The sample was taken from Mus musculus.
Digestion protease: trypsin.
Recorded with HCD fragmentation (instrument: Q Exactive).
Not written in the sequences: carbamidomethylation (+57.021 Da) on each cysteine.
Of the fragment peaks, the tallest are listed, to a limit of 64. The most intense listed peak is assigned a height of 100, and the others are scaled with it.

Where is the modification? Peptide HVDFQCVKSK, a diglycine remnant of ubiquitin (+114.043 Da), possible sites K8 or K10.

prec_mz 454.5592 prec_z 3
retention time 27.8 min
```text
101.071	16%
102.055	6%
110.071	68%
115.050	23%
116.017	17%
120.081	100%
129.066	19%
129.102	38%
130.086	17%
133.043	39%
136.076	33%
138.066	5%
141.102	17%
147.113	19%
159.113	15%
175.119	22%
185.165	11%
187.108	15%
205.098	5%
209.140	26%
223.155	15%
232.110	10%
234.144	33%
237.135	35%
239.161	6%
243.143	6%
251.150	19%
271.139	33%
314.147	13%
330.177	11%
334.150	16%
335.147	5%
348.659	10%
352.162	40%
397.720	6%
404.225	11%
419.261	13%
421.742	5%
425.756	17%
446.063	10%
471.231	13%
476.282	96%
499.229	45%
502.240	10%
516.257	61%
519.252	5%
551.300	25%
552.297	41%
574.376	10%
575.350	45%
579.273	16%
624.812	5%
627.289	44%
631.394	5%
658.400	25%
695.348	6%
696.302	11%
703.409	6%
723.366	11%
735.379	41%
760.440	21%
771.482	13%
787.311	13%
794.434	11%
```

Localization to K8 is in line with y(1) at 147.113 and y(2) at 234.144; localization to K10 is not. Site = K8; peptide = HVDFQCVK(+114.04)SK.

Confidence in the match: 99%
Marked peaks:
| m/z | ion |
|---|---|
| 147.113 | y(1) +K |
| 234.144 | y(2) +S |
| 476.282 | y(3) +K(+114.04) |
| 575.350 | y(4) +V |
| 735.379 | y(5) +C |
| 237.135 | b(2) +HV |
| 352.162 | b(3) +D |
| 499.229 | b(4) +F |
| 627.289 | b(5) +Q |
| 314.147 | b(5)++ |
| 787.311 | b(6) +C |
| 129.102 | y(1)-H2O |
| 130.086 | y(1)-NH3 |
| 334.150 | b(3)-H2O |
| 209.140 | a(2) |
| 471.231 | a(4) |
| 330.177 | int K(+114.04)S |
| 502.240 | int CVK(+114.04) |
| 101.071 | imm Q |
| 110.071 | imm H |
| 120.081 | imm F |
| 133.043 | imm C(cam) |